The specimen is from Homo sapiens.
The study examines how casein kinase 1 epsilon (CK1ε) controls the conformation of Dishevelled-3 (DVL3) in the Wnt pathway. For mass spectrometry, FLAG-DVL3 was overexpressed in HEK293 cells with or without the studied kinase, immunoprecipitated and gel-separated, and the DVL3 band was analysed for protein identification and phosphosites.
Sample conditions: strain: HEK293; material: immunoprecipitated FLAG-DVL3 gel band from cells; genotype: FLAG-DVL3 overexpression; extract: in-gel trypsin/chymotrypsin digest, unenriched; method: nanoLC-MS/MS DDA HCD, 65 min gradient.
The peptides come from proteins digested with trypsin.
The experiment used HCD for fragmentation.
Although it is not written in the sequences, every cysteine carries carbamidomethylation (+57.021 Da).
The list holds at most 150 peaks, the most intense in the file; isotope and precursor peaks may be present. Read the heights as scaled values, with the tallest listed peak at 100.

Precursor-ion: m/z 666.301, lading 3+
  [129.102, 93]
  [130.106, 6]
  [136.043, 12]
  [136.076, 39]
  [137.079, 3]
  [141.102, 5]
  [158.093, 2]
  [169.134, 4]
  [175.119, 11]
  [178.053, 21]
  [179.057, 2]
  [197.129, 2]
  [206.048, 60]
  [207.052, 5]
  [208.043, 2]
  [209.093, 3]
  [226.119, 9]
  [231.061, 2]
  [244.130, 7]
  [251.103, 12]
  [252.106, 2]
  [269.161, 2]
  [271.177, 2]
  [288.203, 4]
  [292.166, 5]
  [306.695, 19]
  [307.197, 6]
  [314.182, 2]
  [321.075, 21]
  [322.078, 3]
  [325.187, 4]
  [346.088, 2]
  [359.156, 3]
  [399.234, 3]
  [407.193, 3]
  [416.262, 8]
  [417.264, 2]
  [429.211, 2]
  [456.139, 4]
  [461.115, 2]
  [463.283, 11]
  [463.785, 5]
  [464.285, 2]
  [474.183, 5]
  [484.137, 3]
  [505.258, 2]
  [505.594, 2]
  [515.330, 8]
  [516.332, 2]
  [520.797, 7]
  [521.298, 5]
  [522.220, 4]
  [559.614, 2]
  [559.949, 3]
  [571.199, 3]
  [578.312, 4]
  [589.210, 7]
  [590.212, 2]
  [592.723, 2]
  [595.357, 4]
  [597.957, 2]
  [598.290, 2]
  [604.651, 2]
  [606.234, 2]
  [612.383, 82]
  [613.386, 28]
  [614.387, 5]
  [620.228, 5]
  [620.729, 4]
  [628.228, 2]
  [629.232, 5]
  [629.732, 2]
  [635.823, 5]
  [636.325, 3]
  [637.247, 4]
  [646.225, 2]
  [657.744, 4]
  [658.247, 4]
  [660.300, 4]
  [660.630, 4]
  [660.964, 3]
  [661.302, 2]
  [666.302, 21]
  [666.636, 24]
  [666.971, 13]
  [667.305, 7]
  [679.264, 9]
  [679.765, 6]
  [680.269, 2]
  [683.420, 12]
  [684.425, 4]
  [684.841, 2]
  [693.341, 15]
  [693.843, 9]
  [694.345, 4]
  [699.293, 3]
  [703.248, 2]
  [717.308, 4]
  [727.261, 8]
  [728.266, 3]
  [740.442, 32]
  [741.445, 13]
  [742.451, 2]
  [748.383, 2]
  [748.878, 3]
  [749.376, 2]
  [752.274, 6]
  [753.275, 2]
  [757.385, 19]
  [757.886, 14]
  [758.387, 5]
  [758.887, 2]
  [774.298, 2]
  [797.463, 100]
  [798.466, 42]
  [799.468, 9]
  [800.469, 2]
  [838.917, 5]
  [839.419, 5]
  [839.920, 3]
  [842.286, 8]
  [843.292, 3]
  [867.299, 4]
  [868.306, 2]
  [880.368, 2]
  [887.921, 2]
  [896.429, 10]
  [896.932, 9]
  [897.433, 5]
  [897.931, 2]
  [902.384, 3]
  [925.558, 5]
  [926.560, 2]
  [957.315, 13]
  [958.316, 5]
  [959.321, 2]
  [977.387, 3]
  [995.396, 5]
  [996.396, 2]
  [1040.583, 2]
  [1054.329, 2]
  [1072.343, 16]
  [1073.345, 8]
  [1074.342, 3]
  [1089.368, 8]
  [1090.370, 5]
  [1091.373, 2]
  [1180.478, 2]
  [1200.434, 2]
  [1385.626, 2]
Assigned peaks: p^3+i at 666.64, p^3 at 666.30, p^3+2i at 666.97, b8 at 957.32, y1 at 175.12, b7 at 842.29, p^3+3i at 667.31, y9^2 at 520.80, b8+i at 958.32, y9^2+i at 521.30, p-18^3+i at 660.63, y10^2 at 578.31, p-18^3 at 660.30, y2 at 288.20, p-18^3+2i at 660.96, b7+i at 843.29, b8+2i at 959.32, y9 at 1040.58, b9-17 at 1054.33, y2-17 at 271.18, y1-17 at 158.09, p-18^3+3i at 661.30
Candidate: (-17.03)-QEECSPQDNALGLM(+15.99)HLR
Est. probability: 0.35